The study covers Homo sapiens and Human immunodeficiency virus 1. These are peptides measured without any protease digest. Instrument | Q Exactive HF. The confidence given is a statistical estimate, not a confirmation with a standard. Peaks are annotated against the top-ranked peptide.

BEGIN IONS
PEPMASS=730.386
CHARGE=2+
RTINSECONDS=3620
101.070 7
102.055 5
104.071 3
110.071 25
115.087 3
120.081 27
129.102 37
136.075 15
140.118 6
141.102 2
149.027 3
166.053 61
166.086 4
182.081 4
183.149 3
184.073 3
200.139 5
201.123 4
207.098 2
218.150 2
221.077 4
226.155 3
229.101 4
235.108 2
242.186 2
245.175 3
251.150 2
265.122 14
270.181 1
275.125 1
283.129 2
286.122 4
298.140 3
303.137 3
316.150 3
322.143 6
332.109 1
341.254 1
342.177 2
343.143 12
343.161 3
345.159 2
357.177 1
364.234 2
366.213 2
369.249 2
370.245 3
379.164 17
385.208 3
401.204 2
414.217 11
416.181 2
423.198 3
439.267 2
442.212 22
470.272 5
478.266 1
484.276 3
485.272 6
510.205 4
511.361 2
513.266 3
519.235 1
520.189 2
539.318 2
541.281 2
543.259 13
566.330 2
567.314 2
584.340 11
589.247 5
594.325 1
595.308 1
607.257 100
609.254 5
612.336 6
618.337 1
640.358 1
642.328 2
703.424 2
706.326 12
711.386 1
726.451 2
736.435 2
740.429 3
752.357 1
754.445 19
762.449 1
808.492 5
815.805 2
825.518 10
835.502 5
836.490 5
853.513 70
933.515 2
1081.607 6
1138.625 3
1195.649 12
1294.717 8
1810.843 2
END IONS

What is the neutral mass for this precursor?
Taking the proton mass 1.00728 off the m/z and then multiplying by 2 gives 1458.757 Da.

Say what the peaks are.
y1 166.053; y2 265.122; y3 322.143; y4 379.164; y5 510.205; y6 607.257; y7 706.326; b2 242.186; b3 370.245; b4 485.272; b5 584.340; b7 754.445; b8 853.513; b10 1081.607; b11 1138.625; b12 1195.649; b13 1294.717; y1-CH4SO 102.055; y2-CH4SO 201.123; y6-CH4SO 543.259; y7-CH4SO 642.328; b5-H2O 566.330; b5-NH3 567.314; b7-H2O 736.435; b8-H2O 835.502; b8-NH3 836.490; a7 726.451; a8 825.518; int PM 229.101; int VGL 270.181; int PMG 286.122; int PMGG 343.143; int QDV 343.161; int MGGV 345.159; int IQD 357.177; int VGLV 369.249; int DVGL 385.208; int PMGGV 442.212; imm(Q) 101.070

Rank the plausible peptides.
KIQDVGLVPMGGVM[Oxidation]
Match confidence: 99%